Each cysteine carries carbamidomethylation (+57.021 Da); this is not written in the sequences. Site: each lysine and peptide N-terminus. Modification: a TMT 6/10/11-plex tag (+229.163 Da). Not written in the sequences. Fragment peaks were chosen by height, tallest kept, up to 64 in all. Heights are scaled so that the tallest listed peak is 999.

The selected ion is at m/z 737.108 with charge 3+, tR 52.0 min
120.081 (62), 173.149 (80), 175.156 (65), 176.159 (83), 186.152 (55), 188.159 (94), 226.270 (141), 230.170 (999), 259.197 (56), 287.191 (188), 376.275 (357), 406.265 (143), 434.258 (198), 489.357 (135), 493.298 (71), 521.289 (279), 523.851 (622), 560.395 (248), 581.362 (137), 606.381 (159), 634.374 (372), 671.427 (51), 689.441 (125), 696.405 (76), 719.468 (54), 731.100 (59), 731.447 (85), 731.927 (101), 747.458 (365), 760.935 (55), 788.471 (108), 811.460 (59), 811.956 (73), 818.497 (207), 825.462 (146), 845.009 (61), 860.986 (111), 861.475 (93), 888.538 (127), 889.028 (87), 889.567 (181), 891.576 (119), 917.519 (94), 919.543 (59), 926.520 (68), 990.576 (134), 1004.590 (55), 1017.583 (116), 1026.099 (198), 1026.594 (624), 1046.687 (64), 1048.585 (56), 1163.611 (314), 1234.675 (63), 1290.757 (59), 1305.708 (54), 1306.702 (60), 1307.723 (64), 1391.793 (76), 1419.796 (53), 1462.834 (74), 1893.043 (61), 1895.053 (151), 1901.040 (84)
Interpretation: GFSLLATEDKEALK, near certain, 99%
Formula: C92[13C]12H172N19[15N]3O29; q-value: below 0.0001; Taxon: Homo sapiens; Observed mass: 2208.302 Da
Fragment matches: 120.081: imm F, 230.170: cleaved tag, 259.197: a(1), 287.191: b(1), 376.275: y(1), 406.265: a(2), 434.258: b(2), 489.357: y(2), 493.298: a(3), 521.289: b(3), 523.851: y(5)(2+), 560.395: y(3), 581.362: y(6)(2+), 606.381: a(4), 634.374: b(4), 671.427: y(4)-18, 689.441: y(4), 696.405: y(8)(2+), 719.468: a(5), 731.100: p-18(3+), 731.927: y(9)(2+), 747.458: b(5), 760.935: b(10)(2+), 788.471: y(10)(2+), 818.497: b(6), 825.462: b(11)(2+), 845.009: y(11)(2+), 860.986: b(12)(2+), 888.538: y(12)(2+), 917.519: b(13)(2+), 919.543: b(7), 1046.687: y(5), 1048.585: b(8), 1163.611: b(9), 1290.757: y(7), 1391.793: y(8), 1462.834: y(9)

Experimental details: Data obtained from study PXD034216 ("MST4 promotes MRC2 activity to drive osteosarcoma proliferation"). Origin (species): Homo sapiens. Proteins were proteolysed with trypsin. The fragmentation method was HCD, and the measurements were made on Orbitrap Fusion.